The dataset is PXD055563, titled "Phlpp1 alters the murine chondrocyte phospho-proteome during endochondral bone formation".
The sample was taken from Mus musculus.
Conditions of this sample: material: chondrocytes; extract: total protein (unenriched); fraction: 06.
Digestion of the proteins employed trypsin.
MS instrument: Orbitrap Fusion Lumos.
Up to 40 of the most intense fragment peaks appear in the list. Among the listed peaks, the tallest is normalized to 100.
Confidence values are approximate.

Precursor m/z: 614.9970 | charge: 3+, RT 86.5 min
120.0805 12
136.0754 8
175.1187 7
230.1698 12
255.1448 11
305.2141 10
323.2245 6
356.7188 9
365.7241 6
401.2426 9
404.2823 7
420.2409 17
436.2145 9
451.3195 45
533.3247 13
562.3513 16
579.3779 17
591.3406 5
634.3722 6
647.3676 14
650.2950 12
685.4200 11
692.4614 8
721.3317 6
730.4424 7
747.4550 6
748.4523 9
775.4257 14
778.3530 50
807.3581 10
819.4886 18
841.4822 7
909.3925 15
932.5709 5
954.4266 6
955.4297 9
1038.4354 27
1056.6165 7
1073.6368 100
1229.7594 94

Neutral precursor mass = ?
With 1.00728 as the proton mass, (m/z − 1.00728) × 3 = 1841.969 Da.

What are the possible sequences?
[+304.2071]-DDDAGMELLQK[+304.2071], 0.99

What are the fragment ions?
305.2141 -> intact tag, 420.2409 -> b(1), 451.3195 -> y(1), 562.3513 -> y(2)-NH3, 579.3779 -> y(2), 650.2950 -> b(3), 692.4614 -> y(3), 721.3317 -> b(4), 778.3530 -> b(5), 909.3925 -> b(6), 1038.4354 -> b(7)
Likely interfering peptide: [+304.2071]-DLNQLFQQDSSSR, charge 3, m/z 614.65; its peaks: 175.1187 -> y(1), 436.2145 -> y(4), 533.3247 -> b(2), 647.3676 -> b(3), 775.4257 -> b(4), 807.3581 -> y(7), 954.4266 -> y(8)